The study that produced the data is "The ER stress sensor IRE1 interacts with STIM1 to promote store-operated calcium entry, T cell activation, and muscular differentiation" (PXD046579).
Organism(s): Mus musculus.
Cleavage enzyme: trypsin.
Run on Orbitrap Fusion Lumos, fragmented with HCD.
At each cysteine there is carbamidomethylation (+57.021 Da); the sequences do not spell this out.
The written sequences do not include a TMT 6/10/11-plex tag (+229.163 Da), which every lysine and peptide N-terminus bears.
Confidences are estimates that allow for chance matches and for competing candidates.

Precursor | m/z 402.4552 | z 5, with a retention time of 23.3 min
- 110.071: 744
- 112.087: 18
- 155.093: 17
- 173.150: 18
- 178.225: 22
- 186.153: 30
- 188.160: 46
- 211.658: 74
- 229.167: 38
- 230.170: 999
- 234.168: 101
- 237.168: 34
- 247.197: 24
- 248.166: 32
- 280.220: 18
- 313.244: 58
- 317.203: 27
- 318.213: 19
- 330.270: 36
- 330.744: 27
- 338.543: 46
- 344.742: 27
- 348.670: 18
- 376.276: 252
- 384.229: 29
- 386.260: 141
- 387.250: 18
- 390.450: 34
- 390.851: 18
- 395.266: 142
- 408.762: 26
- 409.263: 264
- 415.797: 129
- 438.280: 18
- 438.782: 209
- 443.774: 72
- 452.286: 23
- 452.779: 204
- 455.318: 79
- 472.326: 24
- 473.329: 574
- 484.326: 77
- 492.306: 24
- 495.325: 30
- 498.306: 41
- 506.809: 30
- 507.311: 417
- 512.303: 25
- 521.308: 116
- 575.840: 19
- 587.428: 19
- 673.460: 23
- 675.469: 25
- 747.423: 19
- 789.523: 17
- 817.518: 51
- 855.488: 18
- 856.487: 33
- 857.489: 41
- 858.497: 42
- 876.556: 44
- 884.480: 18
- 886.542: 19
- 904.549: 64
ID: KTESHHKPK (prob. 0.99)
Observed mass: 2007.240 Da; Order not fixed by the main ion series: none
Fragment matches:
- 110.071: 744 <Imm-H>
- 112.087: 18 <?>
- 155.093: 17 <?>
- 173.150: 18 <?>
- 178.225: 22 <?>
- 186.153: 30 <?>
- 188.160: 46 <?>
- 211.658: 74 <?>
- 229.167: 38 <?>
- 230.170: 999 <tag ion>
- 234.168: 101 <?>
- 237.168: 34 <y(2)^2>
- 247.197: 24 <?>
- 248.166: 32 <?>
- 280.220: 18 <?>
- 313.244: 58 <?>
- 317.203: 27 <?>
- 318.213: 19 <?>
- 330.270: 36 <?>
- 330.744: 27 <?>
- 338.543: 46 <?>
- 344.742: 27 <b(2)^2>
- 348.670: 18 <?>
- 376.276: 252 <y(1)>
- 384.229: 29 <?>
- 386.260: 141 <?>
- 387.250: 18 <?>
- 390.450: 34 <?>
- 390.851: 18 <?>
- 395.266: 142 <?>
- 408.762: 26 <?>
- 409.263: 264 <b(3)^2>
- 415.797: 129 <y(3)^2>
- 438.280: 18 <?>
- 438.782: 209 <?>
- 443.774: 72 <b(4)-18^2>
- 452.286: 23 <?>
- 452.779: 204 <b(4)^2>
- 455.318: 79 <y(2)-18>
- 472.326: 24 <?>
- 473.329: 574 <y(2)>
- 484.326: 77 <y(4)^2>
- 492.306: 24 <?>
- 495.325: 30 <int. HK>
- 498.306: 41 <?>
- 506.809: 30 <?>
- 507.311: 417 <?>
- 512.303: 25 <b(5)-18^2>
- 521.308: 116 <b(5)^2>
- 575.840: 19 <?>
- 587.428: 19 <b(1)>
- 673.460: 23 <?>
- 675.469: 25 <?>
- 747.423: 19 <?>
- 789.523: 17 <a(3)>
- 817.518: 51 <b(3)>
- 855.488: 18 <?>
- 856.487: 33 <?>
- 857.489: 41 <?>
- 858.497: 42 <?>
- 876.556: 44 <a(4)>
- 884.480: 18 <?>
- 886.542: 19 <b(4)-18>
- 904.549: 64 <b(4)>